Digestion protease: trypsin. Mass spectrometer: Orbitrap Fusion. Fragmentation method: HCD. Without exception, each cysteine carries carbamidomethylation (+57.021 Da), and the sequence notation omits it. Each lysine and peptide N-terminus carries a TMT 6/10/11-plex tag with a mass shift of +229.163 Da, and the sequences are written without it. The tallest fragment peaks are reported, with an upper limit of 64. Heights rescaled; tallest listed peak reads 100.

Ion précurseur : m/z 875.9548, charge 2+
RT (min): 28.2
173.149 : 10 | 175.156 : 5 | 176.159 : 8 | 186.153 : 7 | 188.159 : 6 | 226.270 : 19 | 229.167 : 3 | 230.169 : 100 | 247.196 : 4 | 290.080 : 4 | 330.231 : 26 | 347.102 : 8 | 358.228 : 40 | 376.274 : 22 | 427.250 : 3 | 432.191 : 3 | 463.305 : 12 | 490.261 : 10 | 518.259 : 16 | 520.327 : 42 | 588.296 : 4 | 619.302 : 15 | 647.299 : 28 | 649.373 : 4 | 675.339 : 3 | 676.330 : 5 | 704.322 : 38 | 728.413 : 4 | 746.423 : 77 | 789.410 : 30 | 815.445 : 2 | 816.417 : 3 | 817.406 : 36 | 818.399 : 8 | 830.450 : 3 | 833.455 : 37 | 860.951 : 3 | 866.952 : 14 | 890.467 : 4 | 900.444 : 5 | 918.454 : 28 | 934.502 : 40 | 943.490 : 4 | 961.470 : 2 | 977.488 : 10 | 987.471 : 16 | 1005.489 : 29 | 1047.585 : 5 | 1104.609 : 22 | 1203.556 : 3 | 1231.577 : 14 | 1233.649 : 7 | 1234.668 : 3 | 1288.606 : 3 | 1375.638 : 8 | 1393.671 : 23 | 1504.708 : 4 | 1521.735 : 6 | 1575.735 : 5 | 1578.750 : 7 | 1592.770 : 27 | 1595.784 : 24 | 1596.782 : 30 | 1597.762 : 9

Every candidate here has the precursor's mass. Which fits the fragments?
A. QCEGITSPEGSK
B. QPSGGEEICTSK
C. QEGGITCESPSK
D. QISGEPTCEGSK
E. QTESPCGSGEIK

Option: A; peptide: QCEGITSPEGSK. The number of matched b and y ions is 21 for A, 6 for B, 7 for C, 9 for D and 6 for E.

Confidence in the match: 0.99
Peaks accounted for: y_1 (376.27), y_2 (463.31), y_3 (520.33), y_4 (649.37), y_5 (746.42), y_6 (833.46), y_7 (934.50), y_8 (1047.59), y_9 (1104.61), y_10 (1233.65), y_11 (1393.67), b_1 (358.23), b_2 (518.26), b_3 (647.30), b_4 (704.32), b_5 (817.41), b_6 (918.45), b_7 (1005.49), b_9 (1231.58), b_10 (1288.61), b_11 (1375.64), y_5-H2O (728.41), y_6-H2O (815.45), b_6-H2O (900.44), b_7-H2O (987.47), a_1 (330.23), a_2 (490.26), a_3 (619.30), a_4 (676.33), a_5 (789.41), a_7 (977.49), prec-H2O++ (866.95), int CE (290.08), int CEG (347.10), tag ion (230.17)